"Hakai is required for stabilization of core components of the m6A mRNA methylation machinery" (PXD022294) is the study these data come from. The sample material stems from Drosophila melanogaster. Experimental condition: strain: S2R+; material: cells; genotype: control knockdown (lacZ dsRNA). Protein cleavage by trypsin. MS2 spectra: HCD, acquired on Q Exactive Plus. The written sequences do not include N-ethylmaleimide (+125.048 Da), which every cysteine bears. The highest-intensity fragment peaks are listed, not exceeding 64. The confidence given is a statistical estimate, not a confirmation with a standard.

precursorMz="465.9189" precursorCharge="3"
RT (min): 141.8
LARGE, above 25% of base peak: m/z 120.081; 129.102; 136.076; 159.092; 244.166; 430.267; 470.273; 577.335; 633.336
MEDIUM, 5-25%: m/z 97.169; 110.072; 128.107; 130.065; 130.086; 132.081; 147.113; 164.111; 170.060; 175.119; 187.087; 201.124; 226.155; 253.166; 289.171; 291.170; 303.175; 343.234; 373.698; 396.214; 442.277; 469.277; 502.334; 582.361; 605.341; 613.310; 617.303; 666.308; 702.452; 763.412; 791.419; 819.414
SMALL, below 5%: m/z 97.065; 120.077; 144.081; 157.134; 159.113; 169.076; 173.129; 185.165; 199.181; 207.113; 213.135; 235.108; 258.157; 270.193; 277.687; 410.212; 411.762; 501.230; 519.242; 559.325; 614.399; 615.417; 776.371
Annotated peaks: 147.113: y1, 244.166: y2, 343.234: y3, 430.267: y4, 577.335: y5, 289.171: y5^2, 763.412: y6, 270.193: b2, 470.273: b4, 633.336: b5, 819.414: b6, 410.212: b6^2, 129.102: y1-H2O, 130.086: y1-NH3, 226.155: y2-H2O, 559.325: y5-H2O, 373.698: y6-NH3^2, 253.166: b2-NH3, 442.277: a4, 605.341: a5, 791.419: a6, 207.113: internal FS-CO, 235.108: internal FS, 120.081: F immonium, 136.076: Y immonium, 159.092: W immonium
Best match: LRAEYWFSVPK [confident, 99%]
Modified residues: none
Chemical formula: C68H98N16O16
Theoretical neutral mass: 1394.7347 Da
Mass error: +0.1 ppm
Matched intensity: 70%
Bond coverage: 8 of 10
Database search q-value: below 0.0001
Order not fixed by the main ion series: L1-R2, A3-E4